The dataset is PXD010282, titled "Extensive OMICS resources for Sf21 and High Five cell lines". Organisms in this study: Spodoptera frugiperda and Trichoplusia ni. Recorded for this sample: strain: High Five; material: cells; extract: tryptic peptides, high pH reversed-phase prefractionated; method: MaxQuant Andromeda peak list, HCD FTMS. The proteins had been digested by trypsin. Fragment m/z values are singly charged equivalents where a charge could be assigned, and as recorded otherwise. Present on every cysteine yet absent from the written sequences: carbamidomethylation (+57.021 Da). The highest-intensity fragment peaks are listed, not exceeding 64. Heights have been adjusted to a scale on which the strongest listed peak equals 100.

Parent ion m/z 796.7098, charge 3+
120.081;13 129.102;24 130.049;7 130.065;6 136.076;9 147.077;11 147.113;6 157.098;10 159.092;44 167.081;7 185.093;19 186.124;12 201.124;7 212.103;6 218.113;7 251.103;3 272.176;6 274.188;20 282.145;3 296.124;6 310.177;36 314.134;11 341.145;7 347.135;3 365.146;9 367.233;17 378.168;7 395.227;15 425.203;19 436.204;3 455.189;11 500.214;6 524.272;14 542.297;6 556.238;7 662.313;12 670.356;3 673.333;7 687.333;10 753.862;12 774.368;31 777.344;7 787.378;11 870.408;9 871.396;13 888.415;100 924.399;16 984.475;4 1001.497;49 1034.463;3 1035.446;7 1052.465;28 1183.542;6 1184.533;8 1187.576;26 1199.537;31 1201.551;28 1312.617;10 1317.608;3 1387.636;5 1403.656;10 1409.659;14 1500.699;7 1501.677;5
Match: FGKPNENTPSEWLNSYVDYK
Confidence in the match: 99%
Other candidates: -
Monoisotopic mass: 2387.1070 Da
Explained intensity: 72%
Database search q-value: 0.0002
Source protein: H/ACA ribonucleoprotein complex subunit 4-like (LOC113492352, A0A7E5VBG0)
Residues the ladder does not order: F1-E6, S10-E11
Fragment ions:
120.081;13 [imm F] 129.102;24 [y1-H2O] 130.049;7 [none] 130.065;6 [none] 136.076;9 [imm Y] 147.077;11 [y2-NH3²⁺] 147.113;6 [y1] 157.098;10 [internal PS-CO] 159.092;44 [imm W] 167.081;7 [internal PS-H2O] 185.093;19 [internal PS] 186.124;12 [internal GK] 201.124;7 [none] 212.103;6 [internal PN] 218.113;7 [none] 251.103;3 [internal SY] 272.176;6 [none] 274.188;20 [none] 282.145;3 [none] 296.124;6 [internal PSE-H2O] 310.177;36 [y2] 314.134;11 [internal PSE] 341.145;7 [internal PNE] 347.135;3 [internal NSY-H2O] 365.146;9 [internal NSY] 367.233;17 [none] 378.168;7 [internal YVD] 395.227;15 [none] 425.203;19 [y3] 436.204;3 [b8-NH3²⁺] 455.189;11 [internal PNEN] 500.214;6 [internal PSEW] 524.272;14 [y4] 542.297;6 [none] 556.238;7 [internal PNENT] 662.313;12 [none] 670.356;3 [none] 673.333;7 [b6] 687.333;10 [y5] 753.862;12 [none] 774.368;31 [y6] 777.344;7 [none] 787.378;11 [b7] 870.408;9 [b8-H2O] 871.396;13 [b8-NH3] 888.415;100 [b8] 924.399;16 [none] 984.475;4 [y8-NH3] 1001.497;49 [y8] 1034.463;3 [none] 1035.446;7 [none] 1052.465;28 [none] 1183.542;6 [b11-H2O] 1184.533;8 [b11-NH3] 1187.576;26 [y9] 1199.537;31 [none] 1201.551;28 [b11] 1312.617;10 [none] 1317.608;3 [none] 1387.636;5 [b12] 1403.656;10 [y11] 1409.659;14 [none] 1500.699;7 [b13] 1501.677;5 [none]